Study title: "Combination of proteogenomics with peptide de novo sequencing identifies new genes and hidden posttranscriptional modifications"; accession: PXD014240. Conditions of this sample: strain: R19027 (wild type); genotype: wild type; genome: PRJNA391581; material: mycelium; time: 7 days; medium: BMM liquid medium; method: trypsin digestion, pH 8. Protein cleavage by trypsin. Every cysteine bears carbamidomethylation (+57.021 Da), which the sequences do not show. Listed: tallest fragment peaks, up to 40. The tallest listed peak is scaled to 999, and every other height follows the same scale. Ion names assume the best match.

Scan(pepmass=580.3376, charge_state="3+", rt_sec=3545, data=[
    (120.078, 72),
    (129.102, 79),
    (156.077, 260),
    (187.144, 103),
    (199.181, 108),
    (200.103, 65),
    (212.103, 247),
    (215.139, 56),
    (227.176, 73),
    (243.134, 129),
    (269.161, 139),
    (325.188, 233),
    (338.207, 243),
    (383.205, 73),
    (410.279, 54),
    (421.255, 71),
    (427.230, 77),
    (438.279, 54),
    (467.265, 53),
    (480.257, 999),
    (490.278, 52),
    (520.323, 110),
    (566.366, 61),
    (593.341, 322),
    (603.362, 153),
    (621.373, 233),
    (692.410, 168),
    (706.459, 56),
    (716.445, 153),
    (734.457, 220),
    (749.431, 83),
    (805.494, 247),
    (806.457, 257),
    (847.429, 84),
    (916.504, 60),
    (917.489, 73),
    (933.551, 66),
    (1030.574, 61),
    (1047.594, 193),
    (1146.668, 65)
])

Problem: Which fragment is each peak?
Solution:
y1 156.077
y2 269.161
y3 383.205
y4 480.257
y5 593.341
y6 692.410
y7 749.431
y8 806.457
b2 227.176
b4 421.255
b5 520.323
b6 621.373
b7 734.457
b8 805.494
b9 933.551
b11 1047.594
b12 1146.668
y9-NH3 917.489
b6-H2O 603.362
b7-H2O 716.445
b11-NH3 1030.574
a2 199.181
a7 706.459
int. TI-CO 187.144
int. AQ 200.103
int. PN 212.103
int. TI 215.139
int. LPN 325.188

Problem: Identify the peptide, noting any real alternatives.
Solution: LLGHVTIAQGGVLPNIH
Probability: 0.99
Other possibilities: none in contention

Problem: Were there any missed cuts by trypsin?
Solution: There are none.